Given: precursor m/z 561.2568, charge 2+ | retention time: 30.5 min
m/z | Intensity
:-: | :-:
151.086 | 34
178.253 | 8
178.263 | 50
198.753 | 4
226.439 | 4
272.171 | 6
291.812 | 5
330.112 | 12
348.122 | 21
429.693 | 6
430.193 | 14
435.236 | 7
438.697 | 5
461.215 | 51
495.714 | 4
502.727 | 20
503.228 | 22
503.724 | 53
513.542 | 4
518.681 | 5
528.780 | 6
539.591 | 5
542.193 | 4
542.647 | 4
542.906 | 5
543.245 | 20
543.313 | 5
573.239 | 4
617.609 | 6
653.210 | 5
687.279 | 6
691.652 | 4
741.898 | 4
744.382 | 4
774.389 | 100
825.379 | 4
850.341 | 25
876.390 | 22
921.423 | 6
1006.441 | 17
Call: AEM(ox)PQNYRP (99%)
Matched intensity: 56%
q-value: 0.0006
Species: Homo sapiens
Order taken from the database: A1-E2, P4-Q5
Peaks accounted for:
ion	m/z
y2	272.171
y3	435.236
y6	774.389
y7	921.423
y7(2+)	461.215
b3	348.122
b5	573.239
b6	687.279
b7	850.341
b8	1006.441
b8(2+)	503.724
b3-H2O	330.112
internal PQNY	503.228

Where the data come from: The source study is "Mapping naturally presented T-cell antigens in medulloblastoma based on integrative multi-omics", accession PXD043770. The sample analysed here came from Homo sapiens. Experimental condition: material: brain tumor tissue; clinical group: medulloblastoma; extract: HLA class I immunoprecipitation (W6/32). Protease: none. How were the spectra acquired? On Orbitrap Fusion Lumos, using CID.